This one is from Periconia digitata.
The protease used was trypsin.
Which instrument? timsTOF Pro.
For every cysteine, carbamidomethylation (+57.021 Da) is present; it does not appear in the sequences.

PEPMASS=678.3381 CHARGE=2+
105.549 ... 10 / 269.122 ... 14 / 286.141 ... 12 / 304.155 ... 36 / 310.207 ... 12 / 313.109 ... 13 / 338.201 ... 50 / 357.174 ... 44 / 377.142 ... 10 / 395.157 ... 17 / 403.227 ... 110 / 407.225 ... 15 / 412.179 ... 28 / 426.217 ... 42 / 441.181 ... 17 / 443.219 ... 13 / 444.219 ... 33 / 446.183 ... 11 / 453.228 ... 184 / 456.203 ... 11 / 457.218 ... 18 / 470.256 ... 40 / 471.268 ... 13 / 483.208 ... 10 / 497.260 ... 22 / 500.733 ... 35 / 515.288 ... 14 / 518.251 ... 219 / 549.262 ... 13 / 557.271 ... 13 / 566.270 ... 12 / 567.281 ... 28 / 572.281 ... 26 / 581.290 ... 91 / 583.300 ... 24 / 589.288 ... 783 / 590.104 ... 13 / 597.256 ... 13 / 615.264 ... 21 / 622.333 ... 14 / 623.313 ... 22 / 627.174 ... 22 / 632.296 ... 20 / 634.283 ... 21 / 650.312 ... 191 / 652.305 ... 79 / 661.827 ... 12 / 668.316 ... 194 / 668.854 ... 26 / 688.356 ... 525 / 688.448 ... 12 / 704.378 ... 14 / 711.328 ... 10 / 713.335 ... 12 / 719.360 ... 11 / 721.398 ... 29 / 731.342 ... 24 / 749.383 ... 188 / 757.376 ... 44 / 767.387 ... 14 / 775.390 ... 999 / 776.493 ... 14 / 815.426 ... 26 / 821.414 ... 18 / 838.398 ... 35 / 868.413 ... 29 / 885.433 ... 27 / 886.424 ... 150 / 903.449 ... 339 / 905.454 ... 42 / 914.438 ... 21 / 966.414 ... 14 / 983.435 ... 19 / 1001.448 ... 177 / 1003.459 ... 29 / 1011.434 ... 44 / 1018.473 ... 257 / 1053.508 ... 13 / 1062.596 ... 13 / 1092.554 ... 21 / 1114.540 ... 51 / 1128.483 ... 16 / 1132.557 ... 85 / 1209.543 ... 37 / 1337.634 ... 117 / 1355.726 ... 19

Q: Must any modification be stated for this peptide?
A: Yes, list cyclisation to pyroglutamate on the N-terminus.

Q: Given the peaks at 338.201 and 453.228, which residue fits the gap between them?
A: The difference is 115.027, which corresponds to aspartate (D), residue mass 115.027.

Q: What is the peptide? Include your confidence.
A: (pyro)-QILDQSVADVER
P(correct): 99%

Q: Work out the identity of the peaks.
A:
ion	m/z
y2	304.155
a3	310.207
b3	338.201
LDQ internal	357.174
y3	403.227
y8-H2O++	443.219
b4	453.228
ILDQ internal	470.256
y9-H2O++	500.733
y4	518.251
y10-H2O++	557.271
y10++	566.270
b5	581.290
y5	589.288
b6-H2O	650.312
b6	668.316
y6	688.356
b7-H2O	749.383
y7-H2O	757.376
b7	767.387
y7	775.390
y8-H2O	885.433
y8-NH3	886.424
y8	903.449
y9-NH3	1001.448
y9	1018.473
y10-NH3	1114.540

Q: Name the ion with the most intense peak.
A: The ion y7 gives the peak at m/z 775.390; it corresponds to the last 7 residues (SVADVER), charge 1+.